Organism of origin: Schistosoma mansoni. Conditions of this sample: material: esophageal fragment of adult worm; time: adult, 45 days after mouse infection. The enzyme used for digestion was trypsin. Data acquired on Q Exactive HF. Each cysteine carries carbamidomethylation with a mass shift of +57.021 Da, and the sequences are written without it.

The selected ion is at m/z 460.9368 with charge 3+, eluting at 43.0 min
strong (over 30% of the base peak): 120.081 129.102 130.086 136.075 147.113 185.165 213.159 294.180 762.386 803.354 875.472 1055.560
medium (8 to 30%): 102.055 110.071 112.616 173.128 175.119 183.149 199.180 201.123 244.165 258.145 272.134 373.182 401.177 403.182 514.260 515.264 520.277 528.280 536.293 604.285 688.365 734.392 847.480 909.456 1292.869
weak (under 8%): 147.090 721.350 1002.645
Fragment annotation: 147.113 [y1 +K], 294.180 [y2 +F], 520.277 [y4 +PE], 688.365 [y6 +PA], 1055.560 [y9 +PNR], 528.280 [y9++], 213.159 [b2 +VL], 129.102 [y1-H2O], 130.086 [y1-NH3], 185.165 [a2], 536.293 [int PNRPA], 102.055 [E immonium], 120.081 [F immonium]
Putative peptide: VLLPNRPAPEFK [firm, 99%]
Mods: none; Elemental formula: C65H105N17O16; Intensity explained: 53%; Cleavages seen: 6 of 11; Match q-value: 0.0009